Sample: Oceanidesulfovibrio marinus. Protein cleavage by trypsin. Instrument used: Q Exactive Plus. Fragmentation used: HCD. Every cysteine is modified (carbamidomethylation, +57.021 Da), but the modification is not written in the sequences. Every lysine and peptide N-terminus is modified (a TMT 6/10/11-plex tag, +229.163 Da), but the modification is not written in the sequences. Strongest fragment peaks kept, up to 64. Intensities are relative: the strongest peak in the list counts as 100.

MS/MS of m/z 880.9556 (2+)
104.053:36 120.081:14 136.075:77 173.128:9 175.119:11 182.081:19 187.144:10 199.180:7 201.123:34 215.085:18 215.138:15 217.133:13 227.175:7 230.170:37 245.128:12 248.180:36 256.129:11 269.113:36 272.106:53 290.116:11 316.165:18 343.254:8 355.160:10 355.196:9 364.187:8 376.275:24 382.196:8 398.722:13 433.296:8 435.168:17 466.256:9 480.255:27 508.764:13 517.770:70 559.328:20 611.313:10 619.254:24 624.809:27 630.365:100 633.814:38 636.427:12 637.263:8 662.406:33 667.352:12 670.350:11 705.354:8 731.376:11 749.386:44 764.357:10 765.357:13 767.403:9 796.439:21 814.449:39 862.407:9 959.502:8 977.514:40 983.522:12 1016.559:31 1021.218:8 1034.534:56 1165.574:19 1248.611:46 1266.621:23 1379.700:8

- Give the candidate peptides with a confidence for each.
  LSEAPSYGMTILSY
Probability correct: 99%

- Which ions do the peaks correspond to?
  630.365: b4, 136.075: imm Y, 1034.534: b8, 272.106: internal GMT-H2O, 1248.611: b10-H2O, 977.514: b7, 814.449: b6, 230.170: tag ion, 104.053: imm M, 269.113: y2, 201.123: internal LS, 1266.621: b10, 796.439: b6-H2O, 559.328: b3, 182.081: y1, 1165.574: b9, 215.138: internal TI, 256.129: internal APS, 290.116: internal GMT, 187.144: internal TI-CO, 173.128: internal LS-CO, 637.263: internal PSYGMT, 959.502: b7-H2O, 1379.700: b11, 382.196: y3, 343.254: b1, 364.187: y3-H2O, 227.175: internal IL, 199.180: internal IL-CO

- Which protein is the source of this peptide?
  ParA family protein (DQK91_04135, A0A6P1ZN73), residues 219 to 232.